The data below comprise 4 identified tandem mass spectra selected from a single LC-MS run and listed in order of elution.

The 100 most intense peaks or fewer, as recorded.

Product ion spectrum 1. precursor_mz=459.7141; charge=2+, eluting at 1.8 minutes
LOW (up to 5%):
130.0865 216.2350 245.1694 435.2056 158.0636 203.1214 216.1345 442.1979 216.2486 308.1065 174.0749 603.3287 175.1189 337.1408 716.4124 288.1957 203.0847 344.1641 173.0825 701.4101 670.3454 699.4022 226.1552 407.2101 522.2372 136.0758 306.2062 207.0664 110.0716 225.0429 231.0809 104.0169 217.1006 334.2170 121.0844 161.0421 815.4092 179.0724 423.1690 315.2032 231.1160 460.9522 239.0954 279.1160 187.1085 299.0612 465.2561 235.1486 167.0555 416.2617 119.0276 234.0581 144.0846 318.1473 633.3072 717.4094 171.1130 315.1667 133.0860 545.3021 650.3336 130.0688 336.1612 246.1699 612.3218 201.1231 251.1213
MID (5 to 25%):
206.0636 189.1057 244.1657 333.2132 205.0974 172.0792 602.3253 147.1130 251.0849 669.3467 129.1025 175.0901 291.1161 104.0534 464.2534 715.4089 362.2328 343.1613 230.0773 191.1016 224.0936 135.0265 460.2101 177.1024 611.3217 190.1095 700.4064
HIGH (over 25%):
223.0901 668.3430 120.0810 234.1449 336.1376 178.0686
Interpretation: CFGFMVSK
Confidence: very likely, 90%
Peak labels: 223.0901 -> a2, 668.3430 -> y6, 120.0810 -> imm F, 234.1449 -> y2, 336.1376 -> int. GFM, 333.2132 -> y3, 205.0974 -> int. FG, 147.1130 -> y1, 251.0849 -> b2, 669.3467 -> y6 isotope, 129.1025 -> y1-H2O, 104.0534 -> imm M, 464.2534 -> y4, 224.0936 -> a2 isotope, 177.1024 -> int. FG-CO, 611.3217 -> y5, 130.0865 -> y1-NH3, 435.2056 -> int. GFMV, 203.1214 -> int. MV-CO, 216.1345 -> y2-H2O, 308.1065 -> b3, 337.1408 -> int. GFM isotope, 670.3454 -> y6 2nd isotope, 334.2170 -> y3 isotope, 121.0844 -> imm F isotope, 815.4092 -> y7, 315.2032 -> y3-H2O, 231.1160 -> int. MV, 279.1160 -> int. FM, 187.1085 -> int. VS, 465.2561 -> y4 isotope, 235.1486 -> y2 isotope, 318.1473 -> int. MVS, 650.3336 -> y6-H2O, 612.3218 -> y5 isotope, 251.1213 -> int. FM-CO

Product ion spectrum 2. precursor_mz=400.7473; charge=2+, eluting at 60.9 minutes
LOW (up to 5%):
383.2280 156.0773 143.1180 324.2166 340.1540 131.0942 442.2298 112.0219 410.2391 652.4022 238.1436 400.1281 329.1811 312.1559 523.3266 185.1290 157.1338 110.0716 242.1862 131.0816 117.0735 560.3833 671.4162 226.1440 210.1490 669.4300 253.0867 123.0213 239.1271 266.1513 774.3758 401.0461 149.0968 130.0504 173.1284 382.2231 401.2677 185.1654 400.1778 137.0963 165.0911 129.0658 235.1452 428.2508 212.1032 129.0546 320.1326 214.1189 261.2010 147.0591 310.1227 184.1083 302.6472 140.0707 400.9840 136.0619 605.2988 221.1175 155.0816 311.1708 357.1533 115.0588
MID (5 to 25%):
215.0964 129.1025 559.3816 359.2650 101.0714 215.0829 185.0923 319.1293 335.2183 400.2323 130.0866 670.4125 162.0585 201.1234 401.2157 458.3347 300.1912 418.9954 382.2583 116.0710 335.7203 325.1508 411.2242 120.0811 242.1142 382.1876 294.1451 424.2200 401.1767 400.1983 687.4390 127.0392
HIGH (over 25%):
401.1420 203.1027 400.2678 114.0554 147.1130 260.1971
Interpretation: [+42.0106]-AQTVVLK
Confidence: near certain, 99%
Peak labels: 114.0554 -> b1, 147.1130 -> y1, 260.1971 -> y2, 129.1025 -> y1-H2O, 559.3816 -> y5, 359.2650 -> y3, 101.0714 -> imm Q, 335.2183 -> y6-H2O^2+, 130.0866 -> y1-NH3, 670.4125 -> y6-NH3, 458.3347 -> y4, 300.1912 -> int. TVV, 335.7203 -> y6-H2O^2+ isotope, 325.1508 -> b3-H2O, 242.1142 -> b2, 424.2200 -> b4-H2O, 687.4390 -> y6, 442.2298 -> b4, 329.1811 -> int. QTV, 242.1862 -> y2-H2O, 560.3833 -> y5 isotope, 671.4162 -> y6-NH3 isotope, 669.4300 -> y6-H2O, 428.2508 -> int. QTVV, 214.1189 -> a2, 261.2010 -> y2 isotope, 311.1708 -> int. QTV-H2O, 115.0588 -> b1 isotope

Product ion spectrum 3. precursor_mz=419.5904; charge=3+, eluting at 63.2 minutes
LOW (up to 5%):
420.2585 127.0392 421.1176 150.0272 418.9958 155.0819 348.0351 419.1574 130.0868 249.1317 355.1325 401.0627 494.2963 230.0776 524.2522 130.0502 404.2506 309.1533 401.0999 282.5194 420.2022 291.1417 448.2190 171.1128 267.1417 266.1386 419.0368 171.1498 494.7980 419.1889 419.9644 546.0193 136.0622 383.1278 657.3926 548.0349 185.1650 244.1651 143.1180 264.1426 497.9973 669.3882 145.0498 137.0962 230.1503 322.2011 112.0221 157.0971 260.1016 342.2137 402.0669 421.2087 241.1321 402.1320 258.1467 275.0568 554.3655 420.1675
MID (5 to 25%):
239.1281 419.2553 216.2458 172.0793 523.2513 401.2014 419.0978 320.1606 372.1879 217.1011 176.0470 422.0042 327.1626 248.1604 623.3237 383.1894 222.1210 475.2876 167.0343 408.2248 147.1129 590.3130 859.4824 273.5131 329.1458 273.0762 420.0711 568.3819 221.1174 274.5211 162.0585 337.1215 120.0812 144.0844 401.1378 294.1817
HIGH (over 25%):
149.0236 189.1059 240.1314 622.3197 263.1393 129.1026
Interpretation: IGVKGLVDAGVTK
Confidence: very likely, 90%
Peak labels: 129.1026 -> y1-H2O, 248.1604 -> y2, 475.2876 -> y5, 147.1129 -> y1, 590.3130 -> y6, 859.4824 -> y9, 568.3819 -> b6, 130.0868 -> y1-NH3, 494.2963 -> y10^2+, 404.2506 -> y4, 171.1128 -> b2, 494.7980 -> y10^2+ isotope, 143.1180 -> a2, 230.1503 -> y2-H2O

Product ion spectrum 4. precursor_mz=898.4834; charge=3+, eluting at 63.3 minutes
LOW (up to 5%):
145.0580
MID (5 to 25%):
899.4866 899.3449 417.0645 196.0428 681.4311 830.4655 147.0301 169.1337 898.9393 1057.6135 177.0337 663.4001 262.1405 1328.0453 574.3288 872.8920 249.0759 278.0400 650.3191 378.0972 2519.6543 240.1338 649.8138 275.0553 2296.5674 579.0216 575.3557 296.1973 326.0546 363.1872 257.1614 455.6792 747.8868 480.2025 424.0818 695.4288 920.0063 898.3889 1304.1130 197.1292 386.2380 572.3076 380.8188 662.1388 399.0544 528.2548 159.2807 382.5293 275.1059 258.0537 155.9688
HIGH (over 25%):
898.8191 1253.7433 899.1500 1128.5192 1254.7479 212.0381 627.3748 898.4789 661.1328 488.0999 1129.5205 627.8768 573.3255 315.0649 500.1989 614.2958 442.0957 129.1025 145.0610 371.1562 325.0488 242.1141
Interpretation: [+42.0106]-AQEEVQKSADVAAAPVVKEKPITDK
Confidence: near certain, 99%
Peak labels: 898.8191 -> parent^3+ isotope, 1253.7433 -> y11, 899.1500 -> parent^3+ 2nd isotope, 1128.5192 -> b10, 1254.7479 -> y11 isotope, 627.3748 -> y11^2+, 898.4789 -> parent^3+, 1129.5205 -> b10 isotope, 627.8768 -> y11^2+ isotope, 573.3255 -> y5, 500.1989 -> b4, 614.2958 -> b11^2+, 129.1025 -> y1-H2O, 371.1562 -> b3, 242.1141 -> b2, 899.4866 -> parent^3+ 3rd isotope, 681.4311 -> int. PVVKEK, 830.4655 -> y7, 1057.6135 -> y9, 262.1405 -> y2, 574.3288 -> y5 isotope, 650.3191 -> b12^2+ isotope, 240.1338 -> int. AAP, 649.8138 -> b12^2+, 296.1973 -> int. PVV, 363.1872 -> y3, 920.0063 -> y18^2+, 386.2380 -> int. KEK

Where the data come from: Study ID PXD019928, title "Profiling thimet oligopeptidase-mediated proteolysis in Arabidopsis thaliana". Taxonomy: Arabidopsis thaliana. Recorded for this sample: strain: Col-0; material: leaf (rosette); genotype: wild type; time: 6 weeks; extract: TCA/acetone extract, SCX peptide enrichment. Cleavage enzyme: trypsin. MS used: Q Exactive HF-X.